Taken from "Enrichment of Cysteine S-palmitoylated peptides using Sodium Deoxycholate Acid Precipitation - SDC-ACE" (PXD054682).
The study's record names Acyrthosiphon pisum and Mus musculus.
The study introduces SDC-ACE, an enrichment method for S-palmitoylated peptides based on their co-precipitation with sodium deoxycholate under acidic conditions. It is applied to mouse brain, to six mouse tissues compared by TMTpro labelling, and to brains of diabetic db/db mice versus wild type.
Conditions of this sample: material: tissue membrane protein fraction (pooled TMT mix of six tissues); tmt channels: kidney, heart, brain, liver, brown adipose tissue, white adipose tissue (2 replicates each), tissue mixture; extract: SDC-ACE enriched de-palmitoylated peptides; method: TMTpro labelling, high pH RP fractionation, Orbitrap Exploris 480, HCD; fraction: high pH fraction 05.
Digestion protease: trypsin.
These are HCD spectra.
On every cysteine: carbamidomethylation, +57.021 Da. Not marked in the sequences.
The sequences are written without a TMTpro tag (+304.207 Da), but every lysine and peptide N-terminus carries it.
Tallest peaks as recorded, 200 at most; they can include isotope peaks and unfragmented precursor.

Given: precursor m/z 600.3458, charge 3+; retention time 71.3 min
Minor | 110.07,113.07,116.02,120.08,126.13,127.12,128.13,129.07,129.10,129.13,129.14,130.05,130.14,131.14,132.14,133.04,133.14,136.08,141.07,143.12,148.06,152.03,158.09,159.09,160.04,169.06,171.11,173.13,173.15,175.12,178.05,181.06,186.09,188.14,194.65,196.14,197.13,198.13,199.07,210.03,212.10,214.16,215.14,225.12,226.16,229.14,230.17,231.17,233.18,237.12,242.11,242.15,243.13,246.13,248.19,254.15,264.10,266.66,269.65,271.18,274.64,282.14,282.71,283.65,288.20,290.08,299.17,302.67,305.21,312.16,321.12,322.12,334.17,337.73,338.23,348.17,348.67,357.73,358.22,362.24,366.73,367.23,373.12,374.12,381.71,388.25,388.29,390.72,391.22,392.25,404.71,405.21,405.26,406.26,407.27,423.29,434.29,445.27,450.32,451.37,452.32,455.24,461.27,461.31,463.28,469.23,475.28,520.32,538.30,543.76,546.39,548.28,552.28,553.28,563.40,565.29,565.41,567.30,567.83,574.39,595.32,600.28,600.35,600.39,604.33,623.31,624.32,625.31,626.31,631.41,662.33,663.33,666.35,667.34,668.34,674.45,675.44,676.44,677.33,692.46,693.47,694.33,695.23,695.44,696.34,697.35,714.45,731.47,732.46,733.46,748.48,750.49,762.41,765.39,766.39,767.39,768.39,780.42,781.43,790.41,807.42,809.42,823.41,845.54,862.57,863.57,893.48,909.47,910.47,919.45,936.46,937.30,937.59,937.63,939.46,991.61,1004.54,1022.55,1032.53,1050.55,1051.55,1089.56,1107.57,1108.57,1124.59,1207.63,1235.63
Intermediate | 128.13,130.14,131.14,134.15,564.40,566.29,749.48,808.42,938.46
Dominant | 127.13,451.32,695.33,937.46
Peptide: TCEIEIGQLK
Probability: 99%
PTMs: only the fixed ones | Molecular formula: C66[13C]14H137N15[15N]4O24S | Precursor error: +0.0 ppm | Explained intensity: 81% | Protein match: Titin (Ttn, A2ASS6) | Protein positions: 29306-29315
Ions assigned: 695.33 b(3) | 937.46 b(5) | 451.32 y(1) | 127.13 tag reporter | 564.40 y(2) | 128.13 tag reporter | 808.42 b(4) | 130.14 tag reporter | 749.48 y(4) | 131.14 tag reporter | 134.15 tag reporter | 938.46 b(5)+i | 566.29 b(2) | 696.34 b(3)+i | 186.09 int GQ | 406.26 b(1) | 667.34 a(3) | 732.46 y(4)-NH3 | 692.46 y(3) | 909.47 a(5) | 780.42 a(4) | 809.42 b(4)+i | 299.17 int IGQ | 862.57 y(5) | 128.13 tag reporter | 1107.57 b(7) | 305.21 tag ion | 750.49 y(4)+i | 243.13 int EI | 452.32 y(1)+i | 675.44 y(3)-NH3 | 129.14 tag reporter | 129.13 tag reporter | 215.14 int EI-CO | 565.41 y(2)+i | 1050.55 b(6) | 130.14 tag reporter | 171.11 int IG | 127.12 tag reporter | 225.12 int EI-H2O | 133.04 imm. C(cam) | 126.13 tag reporter | 600.35 precursor(3+) | 131.14 tag reporter | 290.08 int CE | 674.45 y(3)-H2O | 919.45 b(5)-H2O | 991.61 y(6) | 132.14 tag reporter | 668.34 a(3)+i | 538.30 a(2) | 1108.57 b(7)+i | 790.41 b(4)-H2O | 133.14 tag reporter | 226.16 y(1)(2+) | 733.46 y(4)-NH3+i | 1235.63 b(8) | 910.47 a(5)+i | 567.30 b(2)+i | 939.46 b(5)+2i | 214.16 int QL-CO | 693.47 y(3)+i | 845.54 y(5)-NH3 | 781.43 a(4)+i | 282.71 y(2)(2+) | 1022.55 a(6) | 366.73 y(4)-NH3(2+) | 1051.55 b(6)+i | 863.57 y(5)+i | 731.47 y(4)-H2O | 143.12 int IG-CO | 158.09 int GQ-CO | 548.28 b(2)-H2O | 676.44 y(3)-NH3+i | 434.29 y(1)-NH3 | 677.33 b(3)-H2O | 407.27 b(1)+i | 242.15 int QL | 546.39 y(2)-H2O | 1089.56 b(7)-H2O | 1207.63 a(8) | 1032.53 b(6)-H2O | 367.23 y(4)-NH3(2+)+i